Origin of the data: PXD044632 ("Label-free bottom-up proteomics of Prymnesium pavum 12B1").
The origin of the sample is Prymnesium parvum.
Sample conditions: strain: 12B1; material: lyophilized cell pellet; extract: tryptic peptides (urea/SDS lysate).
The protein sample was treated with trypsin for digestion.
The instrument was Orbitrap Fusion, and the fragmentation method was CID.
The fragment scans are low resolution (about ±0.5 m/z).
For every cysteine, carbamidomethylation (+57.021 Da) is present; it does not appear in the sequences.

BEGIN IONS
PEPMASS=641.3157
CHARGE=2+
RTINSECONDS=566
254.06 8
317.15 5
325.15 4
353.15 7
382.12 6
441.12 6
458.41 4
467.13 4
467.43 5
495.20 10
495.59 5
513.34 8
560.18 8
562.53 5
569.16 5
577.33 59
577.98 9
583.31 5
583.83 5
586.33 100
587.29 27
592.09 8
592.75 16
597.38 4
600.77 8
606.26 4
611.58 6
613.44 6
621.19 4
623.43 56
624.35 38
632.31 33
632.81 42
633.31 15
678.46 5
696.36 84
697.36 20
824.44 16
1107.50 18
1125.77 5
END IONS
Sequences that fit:
- RPQAQDGAPGER, confident
Chemical formula: C51H84N20O19; Monoisotopic mass: 1280.6222 Da; Error: -4.1 ppm; Cleavages seen: 5 of 11; Species: Prymnesium parvum; Measured neutral mass: 1280.617 Da
Peak assignments: y4 (458.41), y6 (586.33), b2 (254.06), b3 (382.12), b6 (696.36), b8 (824.44), b11 (1107.50), y4-NH3 (441.12), b6-H2O (678.46), parent-H2O 2+ (632.31), y6 M+1 (587.29), b6 M+1 (697.36)